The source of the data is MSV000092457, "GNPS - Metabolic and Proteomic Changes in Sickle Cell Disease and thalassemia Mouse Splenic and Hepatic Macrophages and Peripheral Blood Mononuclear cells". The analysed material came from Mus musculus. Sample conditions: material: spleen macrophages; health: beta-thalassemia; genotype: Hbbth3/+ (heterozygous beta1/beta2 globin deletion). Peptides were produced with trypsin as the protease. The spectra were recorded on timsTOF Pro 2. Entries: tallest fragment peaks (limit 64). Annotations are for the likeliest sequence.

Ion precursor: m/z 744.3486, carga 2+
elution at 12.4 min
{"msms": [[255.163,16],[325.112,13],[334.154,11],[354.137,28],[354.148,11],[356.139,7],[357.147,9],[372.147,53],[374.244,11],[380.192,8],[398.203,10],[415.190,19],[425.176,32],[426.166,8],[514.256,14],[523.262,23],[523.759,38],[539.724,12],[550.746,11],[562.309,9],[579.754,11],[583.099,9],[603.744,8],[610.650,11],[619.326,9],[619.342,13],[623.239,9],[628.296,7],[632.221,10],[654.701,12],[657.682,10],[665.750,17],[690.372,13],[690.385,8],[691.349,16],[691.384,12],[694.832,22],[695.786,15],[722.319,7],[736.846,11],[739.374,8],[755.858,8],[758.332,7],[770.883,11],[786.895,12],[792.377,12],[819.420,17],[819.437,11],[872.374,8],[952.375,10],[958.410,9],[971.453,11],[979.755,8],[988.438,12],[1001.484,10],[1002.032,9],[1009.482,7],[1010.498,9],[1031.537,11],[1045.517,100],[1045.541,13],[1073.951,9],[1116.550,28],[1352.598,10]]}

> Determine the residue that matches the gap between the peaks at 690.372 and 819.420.
They sit 129.048 apart, and that matches glutamate (E) (residue mass 129.043).

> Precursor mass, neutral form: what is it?
1486.683 Da, i.e. (m/z − 1.00728) × 2.

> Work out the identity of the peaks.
{"374.244": "y4", "562.309": "y6 +TS", "619.342": "y7 +G", "690.372": "y8 +A", "819.420": "y9 +E", "1045.517": "y11 +PE", "523.262": "y11^2", "1116.550": "y12 +A", "372.147": "b3 +ENQ", "514.256": "y11-H2O^2", "354.137": "b3-H2O", "425.176": "b4-H2O", "426.166": "b4-NH3"}

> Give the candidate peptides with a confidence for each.
ENQAPEEAGTSGLGK, 99%

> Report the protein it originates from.
PCNA-associated factor (Pclaf, Q9CQX4), residues 78 to 92.

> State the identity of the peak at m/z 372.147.
You are looking at b3 at m/z 372.147, which corresponds to the first 3 residues (ENQ), charge 1+.